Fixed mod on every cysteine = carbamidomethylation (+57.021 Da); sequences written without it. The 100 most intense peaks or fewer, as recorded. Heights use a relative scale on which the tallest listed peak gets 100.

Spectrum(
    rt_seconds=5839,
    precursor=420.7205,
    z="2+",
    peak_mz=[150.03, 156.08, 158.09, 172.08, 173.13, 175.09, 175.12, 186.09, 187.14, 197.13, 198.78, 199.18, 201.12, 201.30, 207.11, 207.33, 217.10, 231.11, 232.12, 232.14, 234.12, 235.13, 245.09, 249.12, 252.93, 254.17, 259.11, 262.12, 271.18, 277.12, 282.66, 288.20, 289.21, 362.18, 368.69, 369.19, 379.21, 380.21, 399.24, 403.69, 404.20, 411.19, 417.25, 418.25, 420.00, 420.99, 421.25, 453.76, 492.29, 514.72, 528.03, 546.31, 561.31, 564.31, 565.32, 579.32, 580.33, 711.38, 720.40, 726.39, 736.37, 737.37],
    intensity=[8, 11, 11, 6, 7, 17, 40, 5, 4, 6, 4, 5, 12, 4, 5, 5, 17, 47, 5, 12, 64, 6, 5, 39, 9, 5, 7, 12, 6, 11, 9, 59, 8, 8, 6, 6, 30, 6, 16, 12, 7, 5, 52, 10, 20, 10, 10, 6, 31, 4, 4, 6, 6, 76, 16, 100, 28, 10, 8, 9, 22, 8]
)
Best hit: NFSLFGR (very strong, 99%)
Error: -3.0 ppm | Matched intensity: 37% | Cleavages seen: 6 of 6 | Measured neutral mass: 839.426 Da | Order not shown by the fragments: none
Peak assignments: y1-NH3 = 158.09, y1 = 175.12, y2 = 232.14, a2 = 234.12, a2 13C = 235.13, b2-NH3 = 245.09, b2 = 262.12, y3-NH3 = 362.18, y3 = 379.21, y3 13C = 380.21, y4 = 492.29, y5-H2O = 561.31, y5 = 579.32, y5 13C = 580.33, y6 = 726.39

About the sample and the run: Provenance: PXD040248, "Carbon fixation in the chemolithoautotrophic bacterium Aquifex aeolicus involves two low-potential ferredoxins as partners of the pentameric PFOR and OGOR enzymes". Origin (species): Aquifex aeolicus. Cells lysed, total soluble and membrane proteins solubilised in 5% SDS, trypsin digested on S-Trap micro columns; nano-LC C18 (EASY-spray) on Q Exactive Plus, top-10 data-dependent acquisition, Proteome Discoverer/Sequest search. Experimental condition: strain: VF5; material: cells; medium: SME mineral medium with thiosulfate under H2/CO2; time: late exponential phase; extract: total protein extract (5% SDS), S-Trap digestion. Protein digestion was performed with trypsin. Fragmentation used: HCD.